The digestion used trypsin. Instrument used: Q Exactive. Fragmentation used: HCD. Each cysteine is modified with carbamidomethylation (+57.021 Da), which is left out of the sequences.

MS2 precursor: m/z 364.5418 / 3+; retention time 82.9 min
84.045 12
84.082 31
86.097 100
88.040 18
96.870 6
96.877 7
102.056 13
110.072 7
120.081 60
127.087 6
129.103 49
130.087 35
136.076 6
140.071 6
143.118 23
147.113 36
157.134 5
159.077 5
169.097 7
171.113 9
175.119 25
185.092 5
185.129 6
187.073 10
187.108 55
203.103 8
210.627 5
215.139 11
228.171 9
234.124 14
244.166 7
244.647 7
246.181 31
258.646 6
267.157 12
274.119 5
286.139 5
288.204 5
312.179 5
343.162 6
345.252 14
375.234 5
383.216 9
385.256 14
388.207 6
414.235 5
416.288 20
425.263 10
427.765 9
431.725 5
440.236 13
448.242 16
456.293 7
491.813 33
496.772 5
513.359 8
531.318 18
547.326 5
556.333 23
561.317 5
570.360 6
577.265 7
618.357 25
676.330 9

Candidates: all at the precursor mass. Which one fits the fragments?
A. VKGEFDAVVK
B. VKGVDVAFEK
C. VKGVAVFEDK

Best fit: A
Matched fragment ions of the b and y series: 9 for A, 3 for B and 3 for C.

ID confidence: near certain
Assigned peaks: F immonium (120.081); y(1)-18 (129.103); y(1) (147.113); y(1)-17 (130.087); y(2) (246.181); K-17 immonium (84.082); y(4) (416.288); D immonium (88.040); y(5) (531.318); y(3) (345.252); E immonium (102.056); E-18 immonium (84.045); b(6) (676.330); b(2) (228.171); y(9)^2 (496.772); internal DAV (286.139); b(4) (414.235)